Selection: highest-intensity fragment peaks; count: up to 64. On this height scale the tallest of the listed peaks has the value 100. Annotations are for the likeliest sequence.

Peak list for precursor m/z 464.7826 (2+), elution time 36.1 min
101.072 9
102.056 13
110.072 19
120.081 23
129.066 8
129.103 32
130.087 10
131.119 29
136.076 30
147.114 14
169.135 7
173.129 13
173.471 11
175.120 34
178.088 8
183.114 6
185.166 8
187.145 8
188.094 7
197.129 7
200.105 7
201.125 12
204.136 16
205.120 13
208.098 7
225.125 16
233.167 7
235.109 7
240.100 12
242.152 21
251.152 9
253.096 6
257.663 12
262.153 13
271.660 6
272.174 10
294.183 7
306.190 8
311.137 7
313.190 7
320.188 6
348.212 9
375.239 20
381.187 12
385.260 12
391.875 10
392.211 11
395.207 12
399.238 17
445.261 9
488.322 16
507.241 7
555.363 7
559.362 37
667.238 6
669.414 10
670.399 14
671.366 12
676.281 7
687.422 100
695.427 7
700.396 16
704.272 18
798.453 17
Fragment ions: 175.120 is y1 +R | 262.153 is y2 +S | 375.239 is y3 +L | 488.322 is y4 +L | 559.362 is y5 +A | 687.422 is y6 +Q | 242.152 is b2 +LQ | 669.414 is y6-H2O | 670.399 is y6-NH3 | 798.453 is y7-NH3 | 399.238 is y7-H2O²⁺ | 225.125 is b2-NH3 | 313.190 is int(QAL) | 101.072 is imm(Q)
Proposed peptides:
  LQQALLSR (99%)
Mods: none
Mass error: +0.5 ppm
Bond coverage: 6 of 7
Protein: BRISC complex subunit Abraxas 2 (Abraxas2, Q3TCJ1)
Position in protein: 261-268
Observed mass: 927.551 Da
Order not shown by the fragments: L1-Q2

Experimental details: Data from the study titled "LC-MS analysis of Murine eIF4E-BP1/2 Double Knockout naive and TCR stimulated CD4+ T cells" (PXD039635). Organism of origin: Mus musculus. Recorded for this sample: material: CD4+ T cells. Protein digestion was performed with trypsin. Tandem mass spectra were obtained on Orbitrap Fusion.